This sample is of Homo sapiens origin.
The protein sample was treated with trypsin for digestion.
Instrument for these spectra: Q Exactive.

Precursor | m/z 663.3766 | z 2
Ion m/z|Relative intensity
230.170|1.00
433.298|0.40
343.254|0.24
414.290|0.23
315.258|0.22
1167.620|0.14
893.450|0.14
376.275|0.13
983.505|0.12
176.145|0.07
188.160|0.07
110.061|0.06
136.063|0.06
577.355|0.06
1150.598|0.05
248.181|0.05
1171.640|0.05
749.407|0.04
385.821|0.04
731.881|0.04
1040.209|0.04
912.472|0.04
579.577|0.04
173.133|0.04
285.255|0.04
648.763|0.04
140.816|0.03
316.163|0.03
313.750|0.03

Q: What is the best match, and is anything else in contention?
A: [TMT6plex]-IAYSNDGK[TMT6plex], 0.99

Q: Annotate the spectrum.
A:
y1: 376.275
y2: 433.298
y5: 749.407
y6: 912.472
y7: 983.505
b1: 343.254
b2: 414.290
b3: 577.355
b6: 893.450
a1: 315.258
whole tag: 230.170